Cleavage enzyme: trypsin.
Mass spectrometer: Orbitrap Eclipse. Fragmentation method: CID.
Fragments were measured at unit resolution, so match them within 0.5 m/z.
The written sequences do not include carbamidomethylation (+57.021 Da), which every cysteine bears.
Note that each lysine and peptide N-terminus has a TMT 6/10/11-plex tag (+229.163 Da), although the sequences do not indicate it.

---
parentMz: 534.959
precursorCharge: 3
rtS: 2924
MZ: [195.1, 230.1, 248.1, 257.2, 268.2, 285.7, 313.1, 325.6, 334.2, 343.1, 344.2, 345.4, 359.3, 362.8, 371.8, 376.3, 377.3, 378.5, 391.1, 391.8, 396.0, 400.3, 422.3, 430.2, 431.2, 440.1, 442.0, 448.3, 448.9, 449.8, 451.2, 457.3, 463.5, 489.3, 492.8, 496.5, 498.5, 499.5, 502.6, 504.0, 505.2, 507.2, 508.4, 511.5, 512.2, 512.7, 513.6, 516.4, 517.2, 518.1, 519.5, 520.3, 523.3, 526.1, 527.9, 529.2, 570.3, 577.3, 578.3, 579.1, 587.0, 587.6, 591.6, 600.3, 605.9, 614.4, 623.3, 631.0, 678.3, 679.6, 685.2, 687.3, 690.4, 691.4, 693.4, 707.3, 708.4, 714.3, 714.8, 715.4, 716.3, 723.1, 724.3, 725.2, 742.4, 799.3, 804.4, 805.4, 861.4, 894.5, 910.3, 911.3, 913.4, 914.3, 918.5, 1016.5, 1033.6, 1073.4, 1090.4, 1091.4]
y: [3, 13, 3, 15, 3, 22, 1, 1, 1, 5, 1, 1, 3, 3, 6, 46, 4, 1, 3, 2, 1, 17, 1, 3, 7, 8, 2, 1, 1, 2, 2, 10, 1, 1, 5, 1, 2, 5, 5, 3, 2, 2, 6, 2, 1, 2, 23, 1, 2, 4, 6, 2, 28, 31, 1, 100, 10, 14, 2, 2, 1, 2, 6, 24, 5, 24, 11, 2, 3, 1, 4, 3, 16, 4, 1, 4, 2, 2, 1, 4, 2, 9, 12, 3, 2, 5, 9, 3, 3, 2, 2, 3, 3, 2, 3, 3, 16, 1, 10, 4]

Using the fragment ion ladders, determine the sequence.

The precursor m/z of 534.959 at charge 3+ translates to a neutral mass of 1601.855 Da.

y series (read from the C-terminus; start 19.018, water plus a proton):
y1 376.3: +357.3 = K(+229.16)
y3 570.3: +194.0 = tentatively G + H, or P + P, order unknown
y5 742.4: +172.1 = tentatively A + T, or D + G, order unknown
y7 913.4: +171.0 = tentatively G + N, order unknown
Delta (MH+ - last y): 689.5 = a gap (residues unknown)

b ions read from the N-terminal end; the starting point is a proton (1.007):
b2 430.2: +429.2 = tentatively A + E, or L/I + S, or T + V, after taking off the terminal +229.16, order unknown
b3 577.3: +147.1 = F
b4 690.4: +113.1 = L/I
b5 804.4: +114.0 = N
b6 861.4: +57.0 = G
b7 918.5: +57.1 = G
b8 1033.6: +115.1 = D
b9 1090.4: +56.8 = G
From: last b ion; to: whole peptide (MH+ - H2O); difference: 494.5 = tentatively H + K(+229.16), order unknown

From b 1090.4, y 376.3 and the neutral mass: 137.2 = H

The steps fix (429.2 Da)FLNGGDGHK, where a mass stands for residues that they leave open. L is written for L/I.

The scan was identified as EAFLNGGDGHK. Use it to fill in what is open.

429.2 Da is (+229.16)-EA, whose residues add up to 429.243.
Peptide mass: 1601.857 Da (calculated).

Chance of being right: 99%
Fragment ions:
257.2 y2 2+
285.7 y3 2+
371.8 y5 2+
376.3 y1
377.3 y1 isotope
400.3 y6 2+
430.2 b2
431.2 b6 2+
457.3 y7 2+
513.6 y8 2+
529.2 prec-H2O 3+
570.3 y3
577.3 b3
614.4 b10 2+
623.3 y10 2+
690.4 b4
691.4 b4 isotope
742.4 y5
804.4 b5
805.4 b5 isotope
861.4 b6
913.4 y7
914.3 y7 isotope
918.5 b7
1016.5 b8-NH3
1033.6 b8
1090.4 b9
1091.4 b9 isotope